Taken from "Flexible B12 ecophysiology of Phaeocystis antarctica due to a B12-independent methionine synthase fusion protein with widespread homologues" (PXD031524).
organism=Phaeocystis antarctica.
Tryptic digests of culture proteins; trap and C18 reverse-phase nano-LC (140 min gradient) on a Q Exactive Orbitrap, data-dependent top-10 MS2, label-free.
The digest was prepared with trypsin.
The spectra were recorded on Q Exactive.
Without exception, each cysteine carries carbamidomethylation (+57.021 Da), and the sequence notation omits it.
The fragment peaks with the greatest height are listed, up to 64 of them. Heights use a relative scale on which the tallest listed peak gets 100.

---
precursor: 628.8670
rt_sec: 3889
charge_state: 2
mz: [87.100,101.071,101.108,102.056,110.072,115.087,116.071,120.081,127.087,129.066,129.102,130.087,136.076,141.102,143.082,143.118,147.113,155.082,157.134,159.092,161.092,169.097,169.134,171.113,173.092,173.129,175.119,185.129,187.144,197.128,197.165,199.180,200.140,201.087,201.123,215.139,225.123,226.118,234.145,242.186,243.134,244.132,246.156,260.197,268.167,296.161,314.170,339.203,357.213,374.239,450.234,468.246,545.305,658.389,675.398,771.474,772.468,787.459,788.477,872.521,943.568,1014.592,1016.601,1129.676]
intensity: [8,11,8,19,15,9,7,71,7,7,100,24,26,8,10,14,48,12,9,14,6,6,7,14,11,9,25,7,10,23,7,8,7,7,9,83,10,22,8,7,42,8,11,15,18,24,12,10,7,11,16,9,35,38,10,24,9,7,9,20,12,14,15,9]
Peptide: ELAATLLGNGGIK, 99%
PTMs: none | Intensity explained: 58% | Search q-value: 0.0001 | Protein: 6-phosphogluconate dehydrogenase, decarboxylating (PANT1444_LOCUS8760, A0A7S0EHA0) | Residues: 318-330
Peak labels:
147.113 → y1
260.197 → y2
374.239 → y4
545.305 → y6
658.389 → y7
771.474 → y8
872.521 → y9
1014.592 → y11
243.134 → b2
314.170 → b3
129.102 → y1-H2O
130.087 → y1-NH3
242.186 → y2-H2O
357.213 → y4-NH3
225.123 → b2-H2O
296.161 → b3-H2O
468.246 → b5-H2O
102.056 → a1
215.139 → a2
115.087 → int. AA-CO
143.082 → int. AA
143.118 → int. LG-CO
155.082 → int. AT-H2O
157.134 → int. LA-CO
171.113 → int. LG
173.092 → int. AT
185.129 → int. LA
101.108 → imm K